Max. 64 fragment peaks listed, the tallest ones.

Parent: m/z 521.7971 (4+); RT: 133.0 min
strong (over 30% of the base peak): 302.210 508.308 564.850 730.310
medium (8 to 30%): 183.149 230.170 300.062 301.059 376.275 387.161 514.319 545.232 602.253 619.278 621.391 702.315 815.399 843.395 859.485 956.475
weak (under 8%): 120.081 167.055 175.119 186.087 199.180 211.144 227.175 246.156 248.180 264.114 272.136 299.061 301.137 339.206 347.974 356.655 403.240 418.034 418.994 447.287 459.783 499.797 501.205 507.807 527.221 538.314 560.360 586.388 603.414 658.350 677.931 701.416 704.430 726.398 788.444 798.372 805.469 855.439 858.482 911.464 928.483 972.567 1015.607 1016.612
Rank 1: RDDGTGQLLLPLSDARK(tmt)
Confidence: firm
Precursor error: +0.2 ppm | Share of listed intensity explained: 78% | Bonds covered: 12 of 16 | Species: Homo sapiens | Observed mass: 2083.159 Da | Order not fixed by the main ion series: R1-D2, G4-T5, S13-D14, A15-R16
What each peak is: 376.275 -> y1 | 603.414 -> y3 | 302.210 -> y3++ | 805.469 -> y5 | 403.240 -> y5++ | 459.783 -> y6++ | 1015.607 -> y7 | 508.308 -> y7++ | 339.206 -> y7+++ | 564.850 -> y8++ | 621.391 -> y9++ | 677.931 -> y10++ | 272.136 -> b2 | 387.161 -> b3 | 545.232 -> b5 | 602.253 -> b6 | 730.310 -> b7 | 843.395 -> b8 | 956.475 -> b9 | 586.388 -> y3-NH3 | 701.416 -> y4-NH3 | 788.444 -> y5-NH3 | 499.797 -> y7-NH3++ | 527.221 -> b5-H2O | 264.114 -> b5-H2O++ | 356.655 -> b7-H2O++ | 702.315 -> a7 | 815.399 -> a8 | 928.483 -> a9 | 183.149 -> internal-LP-CO | 186.087 -> internal-GQ | 199.180 -> internal-LL-CO | 211.144 -> internal-LP | 227.175 -> internal-LL | 230.170 -> intact tag | 1016.612 -> y7 M+1

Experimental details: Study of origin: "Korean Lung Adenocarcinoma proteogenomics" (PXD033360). This sample is of Homo sapiens origin. Recorded for this sample: material: lung tissue; clinical group: never-smoker lung adenocarcinoma without EGFR or ALK alteration; extract: tryptic peptides, high-pH reversed-phase fraction, global proteome; fraction: 13. Proteins were digested with trypsin. MS instrument: Q Exactive | fragmentation: HCD.